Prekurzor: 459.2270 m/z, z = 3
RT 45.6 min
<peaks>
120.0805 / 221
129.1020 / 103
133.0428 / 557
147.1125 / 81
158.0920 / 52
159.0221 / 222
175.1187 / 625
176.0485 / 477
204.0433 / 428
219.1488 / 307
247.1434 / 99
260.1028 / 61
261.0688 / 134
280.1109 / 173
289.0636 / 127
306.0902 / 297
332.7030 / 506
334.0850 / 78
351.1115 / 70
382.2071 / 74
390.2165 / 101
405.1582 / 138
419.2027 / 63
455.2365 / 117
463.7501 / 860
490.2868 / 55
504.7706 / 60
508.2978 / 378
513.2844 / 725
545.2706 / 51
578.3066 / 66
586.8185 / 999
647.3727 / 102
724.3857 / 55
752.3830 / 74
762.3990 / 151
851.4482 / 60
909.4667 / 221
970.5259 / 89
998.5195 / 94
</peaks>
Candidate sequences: {"(carb)-C(cam)FVFDRPVHR": "99%"}
Modifications: carbamylation on the N-terminus and carbamidomethylation on C1
Monoisotopic mass: 1374.6615 Da
Protein match: Guanylate-binding protein 1 (GBP1, P32455)
Protein positions: 235-244
Protein's organism: Homo sapiens
Neutral mass: 1374.659 Da
Stretches of unproven order: P7-H9
Interpreted peaks: immonium F (120.0805); immonium C(cam) (133.0428); y1-NH3 (158.0920); y1 (175.1187); a1 (176.0485); b1 (204.0433); int FV-CO (219.1488); int FV (247.1434); y5++ (332.7030); b2 (351.1115); y6++ (390.2165); int FDR (419.2027); y7-NH3++ (455.2365); y7++ (463.7501); y4-H2O (490.2868); y8-NH3++ (504.7706); y4 (508.2978); y8++ (513.2844); y9-NH3++ (578.3066); y9++ (586.8185); y5-NH3 (647.3727); y6-NH3 (762.3990); y7-NH3 (909.4667)

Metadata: In terms of species, the sample is from Homo sapiens. Experimental condition: clinical group: histologically normal; time: adult; material: CD4+ T cells; extract: basic reversed-phase peptide fractionation; method: basic reversed-phase fractionation, LTQ Orbitrap Elite; fraction: 24. Protease for the digest: trypsin. Ion dissociation was performed by HCD.